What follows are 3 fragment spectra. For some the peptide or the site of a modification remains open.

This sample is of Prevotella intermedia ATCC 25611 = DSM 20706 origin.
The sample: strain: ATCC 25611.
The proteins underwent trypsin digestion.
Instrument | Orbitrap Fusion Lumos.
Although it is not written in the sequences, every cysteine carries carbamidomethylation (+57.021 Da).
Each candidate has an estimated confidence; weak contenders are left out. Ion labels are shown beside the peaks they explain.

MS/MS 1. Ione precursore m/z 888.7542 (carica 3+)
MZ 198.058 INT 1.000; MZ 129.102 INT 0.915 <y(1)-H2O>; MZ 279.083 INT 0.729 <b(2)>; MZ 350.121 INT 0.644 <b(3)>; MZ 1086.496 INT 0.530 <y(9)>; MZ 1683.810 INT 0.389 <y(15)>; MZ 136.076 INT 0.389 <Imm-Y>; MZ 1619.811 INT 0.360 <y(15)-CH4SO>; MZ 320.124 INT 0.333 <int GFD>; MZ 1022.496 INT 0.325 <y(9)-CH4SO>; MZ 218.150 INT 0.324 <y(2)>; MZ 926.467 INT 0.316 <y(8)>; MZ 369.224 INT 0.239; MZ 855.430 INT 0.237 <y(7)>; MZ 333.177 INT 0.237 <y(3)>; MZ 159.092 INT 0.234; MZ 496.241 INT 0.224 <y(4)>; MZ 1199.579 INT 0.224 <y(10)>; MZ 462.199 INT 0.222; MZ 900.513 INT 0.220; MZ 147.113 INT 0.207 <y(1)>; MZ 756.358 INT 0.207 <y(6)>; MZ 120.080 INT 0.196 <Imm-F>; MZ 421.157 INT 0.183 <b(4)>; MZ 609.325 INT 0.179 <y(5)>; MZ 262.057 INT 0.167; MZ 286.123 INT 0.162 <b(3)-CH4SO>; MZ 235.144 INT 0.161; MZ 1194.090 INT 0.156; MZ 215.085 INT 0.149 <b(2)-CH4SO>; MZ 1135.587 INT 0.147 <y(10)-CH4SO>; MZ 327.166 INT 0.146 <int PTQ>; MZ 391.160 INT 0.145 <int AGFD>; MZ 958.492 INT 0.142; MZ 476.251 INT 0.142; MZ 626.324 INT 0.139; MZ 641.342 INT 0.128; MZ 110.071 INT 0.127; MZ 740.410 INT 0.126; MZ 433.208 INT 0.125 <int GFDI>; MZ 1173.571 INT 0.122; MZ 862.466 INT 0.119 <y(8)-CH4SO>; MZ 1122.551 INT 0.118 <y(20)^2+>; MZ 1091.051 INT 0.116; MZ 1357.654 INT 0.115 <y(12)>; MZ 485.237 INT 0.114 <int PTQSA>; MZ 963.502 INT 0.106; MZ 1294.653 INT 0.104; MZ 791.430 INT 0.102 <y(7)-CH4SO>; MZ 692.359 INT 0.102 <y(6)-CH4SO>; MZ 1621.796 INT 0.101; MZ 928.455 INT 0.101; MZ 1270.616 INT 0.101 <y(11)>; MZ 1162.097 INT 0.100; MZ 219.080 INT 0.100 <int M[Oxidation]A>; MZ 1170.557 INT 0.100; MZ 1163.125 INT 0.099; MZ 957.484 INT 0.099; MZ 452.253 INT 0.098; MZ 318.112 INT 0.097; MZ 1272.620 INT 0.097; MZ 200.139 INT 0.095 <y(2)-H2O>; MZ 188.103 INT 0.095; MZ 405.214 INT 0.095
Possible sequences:
1. MM[Oxidation]AAGFDIKPTQSAICAVM[Oxidation]LYDAK	fair
2. M[Oxidation]MAAGFDIKPTQSAICAVM[Oxidation]LYDAK	speculative
The doubt is over which residue is modified.

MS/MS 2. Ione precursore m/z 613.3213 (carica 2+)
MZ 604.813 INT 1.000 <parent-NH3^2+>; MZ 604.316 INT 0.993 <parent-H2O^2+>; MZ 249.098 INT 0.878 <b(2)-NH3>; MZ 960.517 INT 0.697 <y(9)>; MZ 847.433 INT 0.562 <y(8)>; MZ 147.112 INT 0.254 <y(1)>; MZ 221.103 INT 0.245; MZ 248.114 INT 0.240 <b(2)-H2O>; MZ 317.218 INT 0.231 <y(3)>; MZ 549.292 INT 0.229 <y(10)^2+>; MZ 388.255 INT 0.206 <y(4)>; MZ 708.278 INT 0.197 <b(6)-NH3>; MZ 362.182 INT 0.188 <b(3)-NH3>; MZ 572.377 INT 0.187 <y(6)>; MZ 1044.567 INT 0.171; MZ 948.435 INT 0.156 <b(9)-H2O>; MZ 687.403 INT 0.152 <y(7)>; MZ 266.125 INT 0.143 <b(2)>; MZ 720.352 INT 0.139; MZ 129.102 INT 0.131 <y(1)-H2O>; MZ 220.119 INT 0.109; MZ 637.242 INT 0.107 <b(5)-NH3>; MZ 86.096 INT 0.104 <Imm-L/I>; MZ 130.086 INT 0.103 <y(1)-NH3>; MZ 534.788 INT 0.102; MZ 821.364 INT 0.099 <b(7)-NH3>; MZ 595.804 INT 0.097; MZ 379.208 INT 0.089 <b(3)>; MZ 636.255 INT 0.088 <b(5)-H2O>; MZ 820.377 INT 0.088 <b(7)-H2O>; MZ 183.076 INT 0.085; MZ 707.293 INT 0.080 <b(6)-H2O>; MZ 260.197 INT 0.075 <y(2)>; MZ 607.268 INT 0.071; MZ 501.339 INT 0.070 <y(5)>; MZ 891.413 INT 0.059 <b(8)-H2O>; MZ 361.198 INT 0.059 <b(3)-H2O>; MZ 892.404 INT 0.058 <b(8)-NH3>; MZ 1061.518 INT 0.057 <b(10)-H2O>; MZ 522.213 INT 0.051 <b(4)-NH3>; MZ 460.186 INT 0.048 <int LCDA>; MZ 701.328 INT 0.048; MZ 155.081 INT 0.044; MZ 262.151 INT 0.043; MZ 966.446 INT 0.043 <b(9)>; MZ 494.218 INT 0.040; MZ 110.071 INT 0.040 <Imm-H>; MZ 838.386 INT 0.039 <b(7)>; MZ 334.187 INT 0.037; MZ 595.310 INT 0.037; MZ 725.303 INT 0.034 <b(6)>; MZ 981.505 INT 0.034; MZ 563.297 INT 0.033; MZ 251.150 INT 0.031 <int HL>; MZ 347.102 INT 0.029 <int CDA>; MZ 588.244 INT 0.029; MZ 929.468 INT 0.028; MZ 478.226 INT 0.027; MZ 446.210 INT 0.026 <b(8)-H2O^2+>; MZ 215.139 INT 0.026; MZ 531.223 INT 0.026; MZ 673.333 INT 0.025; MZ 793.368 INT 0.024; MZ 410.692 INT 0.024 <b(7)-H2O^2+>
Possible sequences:
1. QHLCDALAGLK	firm
Elemental formula: C52H88N16O16S
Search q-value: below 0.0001
Stretches of unproven order: none

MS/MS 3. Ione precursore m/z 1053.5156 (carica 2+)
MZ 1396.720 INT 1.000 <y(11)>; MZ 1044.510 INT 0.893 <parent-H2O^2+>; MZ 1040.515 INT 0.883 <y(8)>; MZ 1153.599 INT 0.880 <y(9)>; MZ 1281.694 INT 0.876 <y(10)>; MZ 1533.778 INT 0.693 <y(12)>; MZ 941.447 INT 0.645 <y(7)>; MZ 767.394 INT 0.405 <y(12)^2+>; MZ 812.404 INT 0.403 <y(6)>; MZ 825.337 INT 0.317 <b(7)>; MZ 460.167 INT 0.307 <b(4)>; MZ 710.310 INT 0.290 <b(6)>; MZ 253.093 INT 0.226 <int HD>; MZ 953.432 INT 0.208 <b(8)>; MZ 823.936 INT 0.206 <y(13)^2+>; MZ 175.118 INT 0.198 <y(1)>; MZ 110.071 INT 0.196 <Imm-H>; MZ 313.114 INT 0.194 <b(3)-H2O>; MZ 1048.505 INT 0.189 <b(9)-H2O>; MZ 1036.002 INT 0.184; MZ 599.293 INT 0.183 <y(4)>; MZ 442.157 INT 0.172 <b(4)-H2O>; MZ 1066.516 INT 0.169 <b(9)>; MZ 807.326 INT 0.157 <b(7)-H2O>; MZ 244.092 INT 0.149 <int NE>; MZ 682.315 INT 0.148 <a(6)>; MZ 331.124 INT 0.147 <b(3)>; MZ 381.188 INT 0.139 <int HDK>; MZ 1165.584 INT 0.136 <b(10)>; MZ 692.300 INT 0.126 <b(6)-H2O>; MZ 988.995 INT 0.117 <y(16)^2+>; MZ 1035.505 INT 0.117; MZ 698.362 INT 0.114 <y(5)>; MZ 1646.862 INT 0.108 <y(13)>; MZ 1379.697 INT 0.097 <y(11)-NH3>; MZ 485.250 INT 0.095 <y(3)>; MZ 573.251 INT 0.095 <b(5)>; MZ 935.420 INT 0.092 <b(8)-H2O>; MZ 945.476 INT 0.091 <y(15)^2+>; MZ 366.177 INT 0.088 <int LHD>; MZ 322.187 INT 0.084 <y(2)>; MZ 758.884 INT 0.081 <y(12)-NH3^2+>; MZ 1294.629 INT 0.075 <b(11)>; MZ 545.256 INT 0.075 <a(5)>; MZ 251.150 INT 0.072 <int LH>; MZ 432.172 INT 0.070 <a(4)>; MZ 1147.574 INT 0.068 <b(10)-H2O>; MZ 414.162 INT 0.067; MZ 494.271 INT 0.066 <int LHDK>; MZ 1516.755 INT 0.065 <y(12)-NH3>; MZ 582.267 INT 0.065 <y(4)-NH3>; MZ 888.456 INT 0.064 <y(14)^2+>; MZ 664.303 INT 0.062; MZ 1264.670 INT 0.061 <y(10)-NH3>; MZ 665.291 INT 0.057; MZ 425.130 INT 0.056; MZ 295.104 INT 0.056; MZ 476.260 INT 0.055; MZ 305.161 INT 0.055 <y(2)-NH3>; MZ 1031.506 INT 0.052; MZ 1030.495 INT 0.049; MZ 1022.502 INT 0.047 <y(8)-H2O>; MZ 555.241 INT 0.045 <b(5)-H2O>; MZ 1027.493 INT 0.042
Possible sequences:
1. ESNELHDKLVENVNYFR	firm
Elemental formula: C92H140N26O31
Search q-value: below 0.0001
Stretches of unproven order: none